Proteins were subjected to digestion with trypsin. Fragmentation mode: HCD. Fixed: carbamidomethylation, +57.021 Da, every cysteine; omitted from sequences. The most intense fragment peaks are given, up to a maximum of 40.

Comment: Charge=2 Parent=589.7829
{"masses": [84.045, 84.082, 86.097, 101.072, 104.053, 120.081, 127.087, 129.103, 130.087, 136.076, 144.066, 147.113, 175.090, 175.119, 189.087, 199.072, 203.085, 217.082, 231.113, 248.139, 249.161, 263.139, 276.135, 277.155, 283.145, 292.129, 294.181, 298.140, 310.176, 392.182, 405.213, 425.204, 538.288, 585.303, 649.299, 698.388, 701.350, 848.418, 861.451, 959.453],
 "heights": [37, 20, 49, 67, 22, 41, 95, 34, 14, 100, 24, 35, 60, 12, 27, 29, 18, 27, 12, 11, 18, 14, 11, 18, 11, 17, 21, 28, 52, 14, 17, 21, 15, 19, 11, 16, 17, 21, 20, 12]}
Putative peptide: AMQFYLDYK - 99%
Mods: none
Formula: C56H79N11O15S
Precursor mass error: +2.9 ppm
Matched intensity: 64%
Cleavages seen: 7 of 8
Measured neutral mass: 1177.551 Da
Ion assignments:
y1+ 147.11
y2+ 310.18
y3+ 425.20
y4+ 538.29
y5+ 701.35
y6+ 848.42
b2+ 203.09
y1-H2O+ 129.10
y1-NH3+ 130.09
y7-NH3+ 959.45
a2+ 175.09
int. QF-CO 248.14
int. YL-CO 249.16
int. QF 276.14
int. YL 277.16
int. YLD 392.18
imm. Q-NH3 84.05
imm. K-NH3 84.08
imm. L/I 86.10
imm. Q 101.07
imm. M 104.05
imm. F 120.08
imm. Y 136.08